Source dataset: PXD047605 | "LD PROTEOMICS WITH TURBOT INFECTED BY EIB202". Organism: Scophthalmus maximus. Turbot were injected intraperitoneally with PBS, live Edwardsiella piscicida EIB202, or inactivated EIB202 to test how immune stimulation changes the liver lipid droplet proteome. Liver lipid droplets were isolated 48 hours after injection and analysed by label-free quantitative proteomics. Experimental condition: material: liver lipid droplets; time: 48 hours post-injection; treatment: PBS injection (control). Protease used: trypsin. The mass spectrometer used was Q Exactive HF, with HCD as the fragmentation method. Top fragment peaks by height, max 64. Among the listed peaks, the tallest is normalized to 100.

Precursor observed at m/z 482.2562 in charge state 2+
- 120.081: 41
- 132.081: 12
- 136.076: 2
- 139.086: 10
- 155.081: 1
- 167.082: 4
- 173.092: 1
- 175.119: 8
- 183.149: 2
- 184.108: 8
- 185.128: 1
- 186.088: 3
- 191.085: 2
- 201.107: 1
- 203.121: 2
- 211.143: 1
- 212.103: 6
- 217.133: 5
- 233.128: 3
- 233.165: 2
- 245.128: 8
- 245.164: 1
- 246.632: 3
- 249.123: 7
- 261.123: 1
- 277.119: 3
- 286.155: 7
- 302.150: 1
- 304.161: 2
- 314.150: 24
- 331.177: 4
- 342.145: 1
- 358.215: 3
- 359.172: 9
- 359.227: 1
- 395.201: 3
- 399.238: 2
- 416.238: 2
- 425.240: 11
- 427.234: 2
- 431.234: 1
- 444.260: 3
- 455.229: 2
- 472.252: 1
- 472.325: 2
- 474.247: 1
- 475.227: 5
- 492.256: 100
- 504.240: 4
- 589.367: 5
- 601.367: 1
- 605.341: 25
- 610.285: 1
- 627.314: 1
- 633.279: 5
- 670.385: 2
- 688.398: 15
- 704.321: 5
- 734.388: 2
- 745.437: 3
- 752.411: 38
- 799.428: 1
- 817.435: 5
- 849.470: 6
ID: [Carbamidomethyl]-GPFLPGYR
Estimated probability: 80%
Measured neutral mass: 962.498 Da
Annotation: 492.256 (y4); 120.081 (imm. F); 752.411 (y6); 605.341 (y5); 359.172 (b3); 175.119 (y1); 245.128 (PF internal); 184.108 (a2); 849.470 (y7); 212.103 (b2); 217.133 (PF-CO internal); 475.227 (y4-NH3); 331.177 (a3); 444.260 (a4); 246.632 (y4 2+); 395.201 (y3); 358.215 (PFL internal); 136.076 (imm. Y); 183.149 (LP-CO internal); 211.143 (LP internal); 155.081 (PG internal); 474.247 (y4-H2O); 472.252 (b4)